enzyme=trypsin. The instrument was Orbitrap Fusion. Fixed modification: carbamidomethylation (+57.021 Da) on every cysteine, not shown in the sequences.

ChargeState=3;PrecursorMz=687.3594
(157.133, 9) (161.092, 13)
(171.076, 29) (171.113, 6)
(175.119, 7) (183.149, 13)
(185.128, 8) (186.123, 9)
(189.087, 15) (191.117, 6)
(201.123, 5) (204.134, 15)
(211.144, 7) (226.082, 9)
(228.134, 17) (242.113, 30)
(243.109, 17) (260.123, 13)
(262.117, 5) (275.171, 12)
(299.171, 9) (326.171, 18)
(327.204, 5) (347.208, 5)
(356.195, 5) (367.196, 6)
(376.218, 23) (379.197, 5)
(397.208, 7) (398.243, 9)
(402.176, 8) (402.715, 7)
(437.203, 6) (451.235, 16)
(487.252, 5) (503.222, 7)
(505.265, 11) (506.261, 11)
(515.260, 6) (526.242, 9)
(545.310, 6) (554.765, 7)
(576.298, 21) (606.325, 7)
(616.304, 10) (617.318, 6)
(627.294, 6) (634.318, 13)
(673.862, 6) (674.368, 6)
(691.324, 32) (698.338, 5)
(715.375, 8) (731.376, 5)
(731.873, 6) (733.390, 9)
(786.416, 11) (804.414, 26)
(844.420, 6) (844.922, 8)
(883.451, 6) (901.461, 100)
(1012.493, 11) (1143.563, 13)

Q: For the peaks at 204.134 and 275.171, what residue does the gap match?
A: gap=71.037; residue=alanine (A); residue mass=71.037

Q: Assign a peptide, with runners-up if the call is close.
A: TSAFGGIVALNQPLDAETAGK
Confidence: very strong
Close rivals: none

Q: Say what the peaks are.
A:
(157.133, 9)[internal-AL-CO] (161.092, 13)[a2]
(171.076, 29)[b2-H2O] (171.113, 6)[internal-GI]
(175.119, 7)[?] (183.149, 13)[internal-PL-CO]
(185.128, 8)[internal-AL] (186.123, 9)[y2-H2O]
(189.087, 15)[b2] (191.117, 6)[?]
(201.123, 5)[?] (204.134, 15)[y2]
(211.144, 7)[internal-PL] (226.082, 9)[?]
(228.134, 17)[internal-LN] (242.113, 30)[b3-H2O]
(243.109, 17)[internal-NQ] (260.123, 13)[b3]
(262.117, 5)[internal-FGG] (275.171, 12)[y3]
(299.171, 9)[internal-ALN] (326.171, 18)[internal-PLD]
(327.204, 5)[internal-GGIV] (347.208, 5)[?]
(356.195, 5)[internal-LNQ] (367.196, 6)[?]
(376.218, 23)[y4] (379.197, 5)[?]
(397.208, 7)[internal-PLDA] (398.243, 9)[?]
(402.176, 8)[?] (402.715, 7)[?]
(437.203, 6)[?] (451.235, 16)[y9++]
(487.252, 5)[y5-H2O] (503.222, 7)[b6-H2O]
(505.265, 11)[y5] (506.261, 11)[y10-H2O++]
(515.260, 6)[y10++] (526.242, 9)[?]
(545.310, 6)[?] (554.765, 7)[?]
(576.298, 21)[y6] (606.325, 7)[a7]
(616.304, 10)[b7-H2O] (617.318, 6)[?]
(627.294, 6)[internal-PLDAET] (634.318, 13)[b7]
(673.862, 6)[?] (674.368, 6)[?]
(691.324, 32)[y7] (698.338, 5)[?]
(715.375, 8)[b8-H2O] (731.376, 5)[?]
(731.873, 6)[?] (733.390, 9)[b8]
(786.416, 11)[b9-H2O] (804.414, 26)[?]
(844.420, 6)[?] (844.922, 8)[?]
(883.451, 6)[y9-H2O] (901.461, 100)[y9]
(1012.493, 11)[y10-NH3] (1143.563, 13)[y11]

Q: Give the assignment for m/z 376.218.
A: That peak, m/z 376.218, is y4: the last 4 residues (TAGK), charge 1+.